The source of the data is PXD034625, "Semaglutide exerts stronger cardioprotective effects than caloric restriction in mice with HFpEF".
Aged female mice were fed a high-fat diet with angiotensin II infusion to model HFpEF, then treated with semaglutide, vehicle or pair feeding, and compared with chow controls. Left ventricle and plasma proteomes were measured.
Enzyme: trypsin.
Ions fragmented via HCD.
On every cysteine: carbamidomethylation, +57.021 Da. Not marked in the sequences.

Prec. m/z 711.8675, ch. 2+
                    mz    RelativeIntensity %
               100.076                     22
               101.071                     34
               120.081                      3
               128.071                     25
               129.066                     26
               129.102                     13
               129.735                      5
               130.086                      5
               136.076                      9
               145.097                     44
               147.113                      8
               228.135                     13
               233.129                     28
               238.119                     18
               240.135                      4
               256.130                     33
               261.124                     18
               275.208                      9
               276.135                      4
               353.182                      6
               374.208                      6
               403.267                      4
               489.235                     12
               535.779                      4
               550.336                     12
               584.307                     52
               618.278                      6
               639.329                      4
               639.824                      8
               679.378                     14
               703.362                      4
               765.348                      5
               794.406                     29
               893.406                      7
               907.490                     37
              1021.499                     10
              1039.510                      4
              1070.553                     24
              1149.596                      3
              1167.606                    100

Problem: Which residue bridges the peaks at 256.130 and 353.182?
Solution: Between the peaks lies a gap of 97.052, matching proline (P), for which the residue mass is 97.053.

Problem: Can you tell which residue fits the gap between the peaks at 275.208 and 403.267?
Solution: Peak-to-peak difference 128.059; matches glutamine (Q), residue mass 128.059.

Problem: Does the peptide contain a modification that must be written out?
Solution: Yes. Modification list: formylation on the N-terminus.

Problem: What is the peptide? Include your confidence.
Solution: [Formyl]-VQPYLDEFQKK (very likely, 85%)

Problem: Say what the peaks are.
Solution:
ion	m/z
a1+	100.076
imm. Q	101.071
imm. F	120.081
b1+	128.071
y1-H2O+	129.102
y1-NH3+	130.086
imm. Y	136.076
y1+	147.113
a2+	228.135
PY-CO internal	233.129
b2-H2O+	238.119
b2+	256.130
PY internal	261.124
y2+	275.208
FQ internal	276.135
b3+	353.182
PYL internal	374.208
y3+	403.267
PYLD internal	489.235
y8++	535.779
y4+	550.336
y9++	584.307
PYLDE internal	618.278
y10-H2O++	639.329
y10-NH3++	639.824
y5+	679.378
PYLDEF internal	765.348
y6+	794.406
y7+	907.490
y8+	1070.553
y9-H2O+	1149.596
y9+	1167.606

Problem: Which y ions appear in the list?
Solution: y1, y2, y3, y4, y5, y6, y7, y8 and y9.